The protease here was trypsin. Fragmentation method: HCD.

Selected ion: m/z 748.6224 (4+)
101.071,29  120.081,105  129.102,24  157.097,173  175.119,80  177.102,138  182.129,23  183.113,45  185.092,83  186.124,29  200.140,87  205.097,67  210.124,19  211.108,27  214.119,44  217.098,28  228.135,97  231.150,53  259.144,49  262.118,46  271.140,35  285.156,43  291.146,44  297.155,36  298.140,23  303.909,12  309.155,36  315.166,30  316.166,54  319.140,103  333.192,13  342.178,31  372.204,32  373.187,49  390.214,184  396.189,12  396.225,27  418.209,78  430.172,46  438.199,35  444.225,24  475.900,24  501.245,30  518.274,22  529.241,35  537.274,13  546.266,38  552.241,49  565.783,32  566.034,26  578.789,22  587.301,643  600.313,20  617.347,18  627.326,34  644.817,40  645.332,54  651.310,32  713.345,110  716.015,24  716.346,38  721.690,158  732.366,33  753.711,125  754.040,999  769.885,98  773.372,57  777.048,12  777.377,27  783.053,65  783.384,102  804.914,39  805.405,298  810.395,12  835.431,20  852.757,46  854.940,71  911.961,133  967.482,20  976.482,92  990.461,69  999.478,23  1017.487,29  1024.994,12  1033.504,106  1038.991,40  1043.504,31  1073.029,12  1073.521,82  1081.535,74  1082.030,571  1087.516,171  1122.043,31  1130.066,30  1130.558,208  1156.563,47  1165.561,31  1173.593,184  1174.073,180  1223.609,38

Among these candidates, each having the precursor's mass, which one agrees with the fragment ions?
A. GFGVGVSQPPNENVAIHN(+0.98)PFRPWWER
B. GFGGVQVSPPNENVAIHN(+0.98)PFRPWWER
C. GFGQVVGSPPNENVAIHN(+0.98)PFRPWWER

Candidate B.

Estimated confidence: very strong
Peak identities:
101.071	immonium Q
120.081	immonium F
129.102	internal GV-28
157.097	internal GV
175.119	y1
177.102	a2
185.092	internal SP
186.124	internal NV-28
200.140	internal VQ-28
205.097	b2
214.119	internal NV
228.135	internal VQ
262.118	b3
285.156	internal GVQ
291.146	a4
297.155	internal QVS-18
309.155	internal PPN
315.166	internal QVS
319.140	b4
342.178	internal GGVQ
390.214	a5
396.189	internal SPPN
418.209	b5
438.199	internal PPNE
475.900	y10^3
518.274	a6
529.241	b6-17
537.274	y12^3
546.266	b6
552.241	internal PPNEN
578.789	y8-17^2
587.301	y8^2
627.326	b7-18
644.817	y9^2
645.332	b7
651.310	internal PPNENV
713.345	y10^2
721.690	y17^3
732.366	b8
754.040	y18^3
769.885	y11^2
773.372	y5
783.053	y19^3
783.384	y19^3+i
805.405	y12^2
854.940	y13^2
911.961	y14^2
967.482	y15-18^2
976.482	y15^2
1024.994	y16-17^2
1033.504	y16^2
1073.029	y17-18^2
1073.521	y17-17^2
1082.030	y17^2
1122.043	y18-17^2
1130.558	y18^2
1156.563	y8-17
1165.561	y19-17^2
1173.593	y8
1174.073	y19^2
1223.609	y20^2